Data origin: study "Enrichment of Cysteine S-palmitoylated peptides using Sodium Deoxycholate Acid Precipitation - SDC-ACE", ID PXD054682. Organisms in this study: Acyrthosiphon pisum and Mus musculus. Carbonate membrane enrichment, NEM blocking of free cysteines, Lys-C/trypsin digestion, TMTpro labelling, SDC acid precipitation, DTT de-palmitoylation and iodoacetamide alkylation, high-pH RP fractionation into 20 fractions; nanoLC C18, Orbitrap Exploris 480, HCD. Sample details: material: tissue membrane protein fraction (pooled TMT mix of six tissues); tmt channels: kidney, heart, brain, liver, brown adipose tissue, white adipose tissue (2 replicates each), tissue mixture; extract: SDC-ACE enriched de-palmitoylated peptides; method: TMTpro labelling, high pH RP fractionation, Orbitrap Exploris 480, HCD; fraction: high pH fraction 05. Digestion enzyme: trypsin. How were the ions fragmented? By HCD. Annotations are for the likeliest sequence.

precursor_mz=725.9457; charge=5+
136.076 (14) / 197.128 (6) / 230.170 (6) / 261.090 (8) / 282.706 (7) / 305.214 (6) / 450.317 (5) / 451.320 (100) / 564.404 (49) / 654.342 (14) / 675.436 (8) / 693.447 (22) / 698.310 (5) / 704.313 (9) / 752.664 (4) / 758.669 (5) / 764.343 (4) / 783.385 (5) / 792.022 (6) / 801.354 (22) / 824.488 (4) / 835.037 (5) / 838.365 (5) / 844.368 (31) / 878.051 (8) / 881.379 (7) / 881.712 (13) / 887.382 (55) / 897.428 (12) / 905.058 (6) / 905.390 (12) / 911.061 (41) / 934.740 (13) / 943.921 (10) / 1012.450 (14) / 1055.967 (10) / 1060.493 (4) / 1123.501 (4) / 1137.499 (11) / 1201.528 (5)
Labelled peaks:
Y immonium	136.076
internal ME	261.090
y2++	282.706
tag ion	305.214
y1+	451.320
y2+	564.404
b3+	654.342
y3-H2O+	675.436
y3+	693.447
b15+++	704.313
b16+++	758.669
b4+	783.385
b17+++	801.354
y4+	824.488
b18+++	844.368
b19+++	887.382
b6+	897.428
b20+++	911.061
b21+++	934.740
b13++	943.921
b14++	1012.450
b15++	1055.967
b7+	1060.493
b16++	1137.499
b17++	1201.528
Matches:
  (tmtpro)-FSDEGGYTC(cam)FFRDHSYQEEAAMELK(tmtpro) - 0.99
Chemical formula: C148[13C]14H235N35[15N]4O51S2 | Monoisotopic mass: 3624.6787 Da | Precursor error: +3.7 ppm | Cleavages seen: 16 of 24 | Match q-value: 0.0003 | Protein match: Myelin-oligodendrocyte glycoprotein (Mog, Q61885) | Organism: Mus musculus | Neutral mass: 3624.692 Da | Residues whose order the peaks leave open: F1-D3, T8-D13